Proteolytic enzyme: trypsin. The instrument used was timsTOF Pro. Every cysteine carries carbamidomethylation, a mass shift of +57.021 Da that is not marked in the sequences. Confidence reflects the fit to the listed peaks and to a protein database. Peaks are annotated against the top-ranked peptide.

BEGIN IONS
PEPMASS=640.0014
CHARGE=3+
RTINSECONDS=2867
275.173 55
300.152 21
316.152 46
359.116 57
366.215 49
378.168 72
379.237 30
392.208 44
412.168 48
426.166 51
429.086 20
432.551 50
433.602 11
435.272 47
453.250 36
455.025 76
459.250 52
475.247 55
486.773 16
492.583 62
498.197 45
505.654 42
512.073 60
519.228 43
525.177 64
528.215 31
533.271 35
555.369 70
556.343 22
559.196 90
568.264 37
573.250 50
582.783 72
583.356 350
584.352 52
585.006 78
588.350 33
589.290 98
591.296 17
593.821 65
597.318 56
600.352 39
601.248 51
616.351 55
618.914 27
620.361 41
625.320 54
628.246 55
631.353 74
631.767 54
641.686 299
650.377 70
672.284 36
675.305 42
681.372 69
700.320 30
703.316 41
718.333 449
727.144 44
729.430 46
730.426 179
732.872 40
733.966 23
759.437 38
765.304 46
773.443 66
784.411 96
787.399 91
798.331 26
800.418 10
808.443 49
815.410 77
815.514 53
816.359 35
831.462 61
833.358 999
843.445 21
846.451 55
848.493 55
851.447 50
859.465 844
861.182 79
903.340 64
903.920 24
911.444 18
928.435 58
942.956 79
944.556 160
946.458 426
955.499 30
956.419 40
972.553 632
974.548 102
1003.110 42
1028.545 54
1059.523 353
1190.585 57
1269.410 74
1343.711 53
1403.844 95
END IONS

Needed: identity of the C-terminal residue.
It is lysine (K).

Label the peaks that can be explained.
[(275.173, "y3"), (475.247, "y5"), (589.290, "y6"), (718.333, "y7"), (833.358, "y8"), (946.458, "y9"), (1059.523, "y10"), (583.356, "b5"), (730.426, "b6"), (859.465, "b7"), (972.553, "b8"), (486.773, "b8^2"), (700.320, "y7-18"), (928.435, "y9-18"), (453.250, "b4-17"), (944.556, "a8"), (359.116, "int DEN")]

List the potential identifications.
* RALELFELIDENEAAGK [0.99]

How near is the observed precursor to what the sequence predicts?
By calculation the m/z is 640.0021, which means an error of -1.0 ppm.

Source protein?
Ferritin (SAMN05444388_109126, A0A1M5S586), residues 145 to 161.